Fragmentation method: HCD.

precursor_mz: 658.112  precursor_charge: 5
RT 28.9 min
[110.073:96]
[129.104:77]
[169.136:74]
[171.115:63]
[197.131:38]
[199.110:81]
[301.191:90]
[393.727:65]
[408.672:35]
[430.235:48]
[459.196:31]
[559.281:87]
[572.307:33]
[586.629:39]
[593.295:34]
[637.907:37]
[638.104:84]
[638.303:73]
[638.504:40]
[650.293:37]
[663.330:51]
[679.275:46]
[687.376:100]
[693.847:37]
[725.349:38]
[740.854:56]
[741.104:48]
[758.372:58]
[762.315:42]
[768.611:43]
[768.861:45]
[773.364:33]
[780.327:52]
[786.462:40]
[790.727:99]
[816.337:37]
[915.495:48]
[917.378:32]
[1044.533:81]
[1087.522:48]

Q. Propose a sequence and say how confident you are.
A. {"TPEGEEHHPVADTENKENEVEEVKEEGPK": 0.99}

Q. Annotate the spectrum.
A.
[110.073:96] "imm. H"
[129.104:77] "y1-H2O"
[169.136:74] "int PV-CO"
[171.115:63] "a2"
[197.131:38] "int PV"
[199.110:81] "b2"
[301.191:90] "y3"
[393.727:65] "y7 2+"
[408.672:35] "?"
[430.235:48] "y4"
[459.196:31] "b8 2+"
[559.281:87] "y5"
[572.307:33] "y10 2+"
[586.629:39] "y15 3+"
[593.295:34] "?"
[637.907:37] "y28 5+"
[638.104:84] "y28 5+ M+1"
[638.303:73] "y28 5+ M+2"
[638.504:40] "y28 5+ M+3"
[650.293:37] "b12 2+"
[663.330:51] "y17 3+"
[679.275:46] "int PEGEEH"
[687.376:100] "y6"
[693.847:37] "y12 2+"
[725.349:38] "y19 3+"
[740.854:56] "?"
[741.104:48] "?"
[758.372:58] "y13 2+"
[762.315:42] "b7-H2O"
[768.611:43] "?"
[768.861:45] "?"
[773.364:33] "?"
[780.327:52] "b7"
[786.462:40] "?"
[790.727:99] "y21 3+"
[816.337:37] "?"
[915.495:48] "y8"
[917.378:32] "b8"
[1044.533:81] "y9"
[1087.522:48] "y19 2+"